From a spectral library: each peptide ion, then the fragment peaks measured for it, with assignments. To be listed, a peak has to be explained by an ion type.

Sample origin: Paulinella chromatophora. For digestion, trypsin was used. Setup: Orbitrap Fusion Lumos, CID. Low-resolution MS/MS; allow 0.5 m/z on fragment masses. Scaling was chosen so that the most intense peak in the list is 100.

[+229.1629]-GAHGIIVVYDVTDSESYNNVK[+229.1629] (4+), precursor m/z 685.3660
333.23 | 10 b5++;
376.32 | 100 y1+;
377.28 | 17 y1+ 13C;
389.88 | 23 b6++;
433.78 | 6 y5++;
439.27 | 28 b7++;
475.27 | 33 y2+;
476.36 | 7 y2+ 13C;
488.95 | 44 b8++;
570.48 | 30 b9++;
589.43 | 19 y3+;
627.95 | 44 b10++;
677.10 | 38 b11++;
703.45 | 27 y4+;
704.36 | 8 y4+ 13C;
728.16 | 34 b12++;
785.29 | 12 b13++;
828.97 | 6 b14++;
882.14 | 10 y13++;
893.82 | 52 b15++;
927.91 | 15 b16-H2O++;
931.54 | 4 y14++;
937.23 | 38 b16++;
953.46 | 8 y6+;
1132.50 | 6 b19++
Estimated confidence: 99%

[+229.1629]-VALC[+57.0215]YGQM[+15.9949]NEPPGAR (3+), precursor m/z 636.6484
249.28 | 13 y5++;
400.14 | 19 y4+ or b2+;
444.43 | 14 y8++;
447.30 | 9 b6++;
497.28 | 100 y5+;
511.20 | 6 b7++;
513.31 | 9 b3+;
536.72 | 4 y10++;
584.87 | 25 b8++;
618.41 | 5 y11++;
626.26 | 14 y6+;
673.33 | 20 b4+;
674.18 | 4 b4+ 13C;
698.16 | 4 y12++;
706.27 | 84 b10++;
740.21 | 11 y7+;
741.34 | 6 y7+ 13C;
754.94 | 9 y13++ or b11++;
836.47 | 29 b5+;
837.40 | 7 b5+ 13C;
867.36 | 8 b14++;
887.35 | 8 y8+;
893.47 | 7 b6+;
894.52 | 4 b6+ 13C;
1021.54 | 12 b7+;
1022.62 | 4 b7+ 13C;
1072.47 | 5 y10+;
1168.51 | 6 b8+;
1411.73 | 14 b10+
Estimated confidence: 99%

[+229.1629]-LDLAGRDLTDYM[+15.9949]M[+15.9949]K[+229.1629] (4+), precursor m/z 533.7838
262.33 | 19 y2++;
335.82 | 33 y3++;
376.32 | 32 y1+;
377.20 | 4 y1+ 13C;
417.26 | 25 y4++;
458.33 | 3 b2+;
523.37 | 47 y2+;
542.38 | 4 b8++;
650.36 | 48 b10++;
732.10 | 100 b11++;
796.70 | 18 b12-H2O++;
805.31 | 10 b12++
Estimated confidence: 99%

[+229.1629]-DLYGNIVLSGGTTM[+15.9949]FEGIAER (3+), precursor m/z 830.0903
304.02 | 18 y2+;
375.13 | 86 y3+;
488.23 | 13 y4+;
502.90 | 80 b7++;
545.54 | 33 y5+;
631.38 | 15 b10++;
643.29 | 15 y12++;
686.25 | 17 y13++;
710.22 | 18 b12++;
752.17 | 33 b13-H2O++;
792.36 | 16 b5+ or y15++;
821.29 | 41 y7+;
905.51 | 66 b6+;
906.41 | 48 b6+ 13C;
968.53 | 35 y8+;
972.88 | 52 b16++;
1001.44 | 20 b17++;
1004.48 | 100 b7+;
1048.49 | 21 b18-H2O++;
1057.88 | 89 b18++;
1069.31 | 21 y9+;
1093.11 | 41 b19++;
1117.61 | 58 b8+;
1170.58 | 13 y10+;
1284.47 | 21 y12+;
1353.58 | 20 y13-H2O+;
1354.54 | 27 y13-NH3+;
1667.80 | 13 b14+
Estimated confidence: 99%